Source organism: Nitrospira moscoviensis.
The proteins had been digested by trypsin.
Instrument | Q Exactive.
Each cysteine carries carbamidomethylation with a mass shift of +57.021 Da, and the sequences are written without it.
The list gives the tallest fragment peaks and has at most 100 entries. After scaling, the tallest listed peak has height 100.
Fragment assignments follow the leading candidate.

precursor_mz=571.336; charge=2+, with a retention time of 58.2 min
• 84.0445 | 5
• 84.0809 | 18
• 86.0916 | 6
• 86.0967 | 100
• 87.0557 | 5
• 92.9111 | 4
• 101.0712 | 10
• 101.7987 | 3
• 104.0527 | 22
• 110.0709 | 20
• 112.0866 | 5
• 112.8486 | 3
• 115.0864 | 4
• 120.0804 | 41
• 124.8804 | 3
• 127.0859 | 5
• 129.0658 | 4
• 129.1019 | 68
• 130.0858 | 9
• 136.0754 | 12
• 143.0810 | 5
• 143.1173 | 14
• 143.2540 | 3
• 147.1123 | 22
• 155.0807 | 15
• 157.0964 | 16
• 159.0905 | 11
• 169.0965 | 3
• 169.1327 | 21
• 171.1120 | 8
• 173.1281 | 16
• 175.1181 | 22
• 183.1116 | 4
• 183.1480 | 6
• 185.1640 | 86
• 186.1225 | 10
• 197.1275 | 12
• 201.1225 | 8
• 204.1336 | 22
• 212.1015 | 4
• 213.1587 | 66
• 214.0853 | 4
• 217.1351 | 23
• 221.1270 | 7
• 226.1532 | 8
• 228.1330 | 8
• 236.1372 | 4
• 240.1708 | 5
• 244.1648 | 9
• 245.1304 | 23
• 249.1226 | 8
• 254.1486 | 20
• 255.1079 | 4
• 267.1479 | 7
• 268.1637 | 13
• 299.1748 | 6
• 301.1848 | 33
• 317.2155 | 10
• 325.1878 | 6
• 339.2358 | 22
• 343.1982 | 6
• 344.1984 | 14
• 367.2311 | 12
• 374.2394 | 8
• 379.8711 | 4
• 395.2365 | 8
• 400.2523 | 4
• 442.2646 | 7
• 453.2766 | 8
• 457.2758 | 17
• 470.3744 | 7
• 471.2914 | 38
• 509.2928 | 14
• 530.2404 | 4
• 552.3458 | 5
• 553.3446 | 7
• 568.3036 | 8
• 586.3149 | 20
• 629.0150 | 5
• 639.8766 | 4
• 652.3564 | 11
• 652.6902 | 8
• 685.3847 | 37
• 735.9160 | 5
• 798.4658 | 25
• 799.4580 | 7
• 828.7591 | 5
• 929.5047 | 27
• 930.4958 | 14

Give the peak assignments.
  84.0445 imm E-18
  84.0809 imm K-17
  86.0967 imm L/I
  104.0527 imm M
  129.1019 y1-18
  130.0858 y1-17
  147.1123 y1
  185.1640 a2
  213.1587 b2
  226.1532 y2-18
  244.1648 y2
  254.1486 int. VGP
  301.1848 y3
  343.1982 y7^2
  344.1984 b3
  400.2523 y4
  457.2758 b4
  568.3036 y6-18
  586.3149 y6
  685.3847 b6
  798.4658 y8
  929.5047 y9

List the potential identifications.
VLMLVEGVGPK [high]

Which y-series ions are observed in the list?
y1, y2, y3, y4, y6, y7, y8 and y9.

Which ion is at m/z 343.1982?
You are looking at y7^2 at m/z 343.1982, which corresponds to the last 7 residues (VEGVGPK), charge 2+.